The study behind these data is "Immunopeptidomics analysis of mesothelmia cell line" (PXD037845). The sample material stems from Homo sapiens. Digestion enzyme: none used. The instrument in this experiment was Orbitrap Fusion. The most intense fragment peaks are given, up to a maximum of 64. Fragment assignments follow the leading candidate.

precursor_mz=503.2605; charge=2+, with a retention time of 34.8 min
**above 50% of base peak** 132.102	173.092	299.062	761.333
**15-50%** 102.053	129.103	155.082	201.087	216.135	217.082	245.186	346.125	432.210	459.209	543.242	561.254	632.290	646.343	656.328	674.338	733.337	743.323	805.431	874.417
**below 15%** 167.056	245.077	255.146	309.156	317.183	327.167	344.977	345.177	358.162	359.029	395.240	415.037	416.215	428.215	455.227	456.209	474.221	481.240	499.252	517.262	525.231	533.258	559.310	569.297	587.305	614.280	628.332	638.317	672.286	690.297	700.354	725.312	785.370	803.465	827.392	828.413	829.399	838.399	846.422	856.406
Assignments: 132.102 = y1 +I; 245.186 = y2 +L; 805.431 = y7; 201.087 = b2 +AE; 416.215 = b4 +SK; 517.262 = b5 +T; 632.290 = b6 +D; 761.333 = b7 +E; 874.417 = b8 +L; 499.252 = b5-H2O; 614.280 = b6-H2O; 743.323 = b7-H2O; 856.406 = b8-H2O; 173.092 = a2; 733.337 = a7; 846.422 = a8; 317.183 = internal SKT; 327.167 = internal ESK-H2O; 345.177 = internal ESK; 346.125 = internal TDE; 358.162 = internal DEL; 432.210 = internal SKTD; 459.209 = internal TDEL; 474.221 = internal KTDE
Peptide call: AESKTDELI
Reliability: confident
Other candidates: -
Modified residues: none | Formula: C42H72N10O18 | Precursor error: +3.8 ppm | Explained intensity: 52% | Backbone bonds with an ion: 6 of 8 | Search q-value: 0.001